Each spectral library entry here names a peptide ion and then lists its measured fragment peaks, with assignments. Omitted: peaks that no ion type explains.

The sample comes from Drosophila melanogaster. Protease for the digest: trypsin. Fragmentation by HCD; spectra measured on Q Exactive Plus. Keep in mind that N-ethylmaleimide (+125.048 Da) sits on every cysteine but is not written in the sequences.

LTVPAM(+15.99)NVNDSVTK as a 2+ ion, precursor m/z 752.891
129.103 3 y1-H2O
130.087 1 y1-NH3
141.102 2 internal-PA-CO
147.113 3 y1
169.097 4 internal-PA
187.144 3 a2
197.129 15 b2-H2O
215.139 9 b2
248.161 6 y2
296.197 16 b3-H2O
316.133 2 internal-PAM(+15.99)
434.261 4 y4
512.246 2 y9++
529.245 2 internal-PAM(+15.99)NV
547.762 1 y10++
564.289 10 y11-CH4SO++
587.282 2 y11-H2O++
587.778 3 y11-NH3++
596.288 100 y11++
613.823 2 y12-CH4SO++
645.822 19 y12++
663.331 4 y6
744.390 1 y7-H2O
762.400 2 y7
876.443 5 y8
959.478 1 y9-CH4SO
1023.479 4 y9
1094.515 4 y10
1127.570 7 y11-CH4SO
1191.568 30 y11
1290.638 2 y12
Certainty: firm